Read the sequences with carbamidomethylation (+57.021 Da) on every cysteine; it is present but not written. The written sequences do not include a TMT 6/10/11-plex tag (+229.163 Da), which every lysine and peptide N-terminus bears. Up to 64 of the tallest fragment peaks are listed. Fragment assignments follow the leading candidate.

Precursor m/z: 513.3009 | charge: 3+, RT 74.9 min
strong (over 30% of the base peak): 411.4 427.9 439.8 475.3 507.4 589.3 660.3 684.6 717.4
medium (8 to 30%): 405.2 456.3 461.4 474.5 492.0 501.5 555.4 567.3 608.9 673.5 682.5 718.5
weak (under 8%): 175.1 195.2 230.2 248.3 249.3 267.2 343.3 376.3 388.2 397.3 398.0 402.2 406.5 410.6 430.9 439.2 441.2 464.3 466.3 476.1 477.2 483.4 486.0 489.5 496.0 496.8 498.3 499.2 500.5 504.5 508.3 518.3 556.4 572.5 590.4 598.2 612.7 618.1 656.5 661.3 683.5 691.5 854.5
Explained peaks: 175.1 [y1] | 405.2 [y3] | 518.3 [y4] | 589.3 [y5] | 660.3 [y6] | 717.4 [y7] | 854.5 [y8] | 427.9 [y8^2+] | 343.3 [b1] | 456.3 [b2] | 555.4 [b3] | 684.6 [b4] | 411.4 [b5^2+] | 439.8 [b6^2+] | 475.3 [b7^2+] | 567.3 [b9^2+] | 682.5 [b11^2+] | 388.2 [y3-17] | 608.9 [b10-18^2+] | 673.5 [b11-18^2+] | 507.4 [p-18^3+] | 556.4 [b3 isotope] | 590.4 [y5 isotope] | 661.3 [y6 isotope] | 718.5 [y7 isotope]
Candidate: LLVEHGAALTER (prob. 99%)
PTMs: only the fixed ones | Elemental formula: C65[13C]4H117N18[15N]O20 | Bonds covered: 10 of 11 | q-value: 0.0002 | Protein's organism: Paratrimastix pyriformis | Measured neutral mass: 1536.881 Da | Order not fixed by the main ion series: T10-E11

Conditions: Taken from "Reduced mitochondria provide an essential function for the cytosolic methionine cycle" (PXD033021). The sample under study is from Paratrimastix pyriformis. Experimental condition: material: cells; tmt channels: differential centrifugation subcellular fractions (LOPIT). Cleavage enzyme: trypsin. Instrument = Orbitrap Fusion; fragmentation = CID. MS2 resolution: low (0.5 m/z tolerance).